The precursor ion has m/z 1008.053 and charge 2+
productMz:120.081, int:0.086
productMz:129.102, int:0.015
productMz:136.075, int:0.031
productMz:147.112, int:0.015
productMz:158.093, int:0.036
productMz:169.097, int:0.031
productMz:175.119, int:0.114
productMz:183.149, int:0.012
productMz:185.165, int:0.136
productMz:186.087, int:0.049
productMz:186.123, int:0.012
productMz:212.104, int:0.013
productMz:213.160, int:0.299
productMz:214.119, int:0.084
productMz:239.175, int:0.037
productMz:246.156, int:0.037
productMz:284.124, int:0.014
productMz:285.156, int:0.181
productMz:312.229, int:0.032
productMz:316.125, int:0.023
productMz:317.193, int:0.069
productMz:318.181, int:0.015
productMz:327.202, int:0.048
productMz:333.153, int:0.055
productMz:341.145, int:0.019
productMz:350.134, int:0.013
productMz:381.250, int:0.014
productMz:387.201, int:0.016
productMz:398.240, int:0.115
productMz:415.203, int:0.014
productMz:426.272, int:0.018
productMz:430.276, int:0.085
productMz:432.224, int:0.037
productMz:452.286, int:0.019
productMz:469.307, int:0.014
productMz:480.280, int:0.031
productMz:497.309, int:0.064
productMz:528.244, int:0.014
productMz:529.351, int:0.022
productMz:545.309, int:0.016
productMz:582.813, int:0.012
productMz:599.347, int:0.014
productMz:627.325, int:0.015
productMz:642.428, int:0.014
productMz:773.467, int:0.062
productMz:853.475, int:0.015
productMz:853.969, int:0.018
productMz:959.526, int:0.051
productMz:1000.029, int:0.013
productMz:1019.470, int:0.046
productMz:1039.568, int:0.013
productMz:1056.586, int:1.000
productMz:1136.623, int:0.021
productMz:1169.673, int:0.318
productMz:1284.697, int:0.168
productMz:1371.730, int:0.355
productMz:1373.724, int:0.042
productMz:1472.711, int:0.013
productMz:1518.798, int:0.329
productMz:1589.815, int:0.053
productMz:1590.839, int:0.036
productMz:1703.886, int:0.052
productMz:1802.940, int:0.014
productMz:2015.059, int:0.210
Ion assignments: {"120.081": "Imm-F", "158.093": "y1-17", "175.119": "y1", "185.165": "a2", "186.087": "int NA", "186.123": "int VN-28", "213.160": "b2", "214.119": "int VN", "246.156": "y2", "284.124": "int PGE", "285.156": "int VNA", "312.229": "b3", "317.193": "y3", "327.202": "int LVN", "333.153": "int NAF", "350.134": "int FSD", "398.240": "int LVNA", "426.272": "b4", "430.276": "y4", "432.224": "int VNAF", "497.309": "b5", "529.351": "y5", "642.428": "y6", "773.467": "y7", "959.526": "b9", "1039.568": "y10-17", "1169.673": "y11", "1284.697": "y12", "1371.730": "y13", "1518.798": "y14", "1703.886": "y16", "1802.940": "y17"}
Top candidate: VLVNAFSDLPGEMLVLAAR
Conf.: 0.99
Modifications: none
Formula: C91H151N23O26S
Calculated mass: 2014.0921 Da
Explained intensity: 62%
Backbone bonds with an ion: 15 of 18
Neutral mass: 2014.091 Da
Order not shown by the fragments: V1-L2, P10-E12

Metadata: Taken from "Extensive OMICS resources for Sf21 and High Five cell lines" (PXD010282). Species in the dataset: Spodoptera frugiperda and Trichoplusia ni. The proteins had been digested by trypsin. Note that fragments of known charge are reported as if singly charged.